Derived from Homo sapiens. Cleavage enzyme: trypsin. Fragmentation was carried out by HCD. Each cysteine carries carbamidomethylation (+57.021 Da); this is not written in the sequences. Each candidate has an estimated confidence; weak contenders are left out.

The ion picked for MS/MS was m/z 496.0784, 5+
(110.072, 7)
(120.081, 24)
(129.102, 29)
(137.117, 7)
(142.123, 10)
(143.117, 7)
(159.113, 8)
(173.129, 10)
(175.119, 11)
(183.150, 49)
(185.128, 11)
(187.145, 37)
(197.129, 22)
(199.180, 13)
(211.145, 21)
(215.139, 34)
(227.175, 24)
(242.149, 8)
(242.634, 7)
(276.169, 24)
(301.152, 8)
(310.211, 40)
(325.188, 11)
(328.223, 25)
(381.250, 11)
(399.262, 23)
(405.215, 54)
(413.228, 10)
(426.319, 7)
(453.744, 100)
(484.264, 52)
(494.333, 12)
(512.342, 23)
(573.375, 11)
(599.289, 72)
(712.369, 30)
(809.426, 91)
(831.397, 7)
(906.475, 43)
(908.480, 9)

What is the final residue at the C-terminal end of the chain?
The residue is arginine (R).

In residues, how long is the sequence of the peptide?
It has 23 residues.

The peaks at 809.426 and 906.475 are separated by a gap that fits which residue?
The peaks are 97.049 apart, matching proline (P) with residue mass 97.053.

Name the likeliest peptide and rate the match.
LTLLAPLNSVFKDGTPPIDAHTR
Reliability: 0.99
Competing matches: -

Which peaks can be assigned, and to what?
  110.07 imm(H)
  120.08 imm(F)
  175.12 y1
  183.15 internal-PL-CO
  185.13 internal-LA
  187.15 a2
  197.13 b2-H2O
  199.18 internal-LL-CO
  211.15 internal-PL
  215.14 b2
  227.18 internal-LL
  242.63 y4(2+)
  276.17 y2
  301.15 internal-NSV
  310.21 b3-H2O
  325.19 internal-PLN
  328.22 b3
  399.26 internal-TLLA
  405.22 y7(2+)
  413.23 y3
  453.74 y8(2+)
  484.26 y4
  494.33 b5-H2O
  512.34 b5
  599.29 y5
  712.37 y6
  809.43 y7
  906.48 y8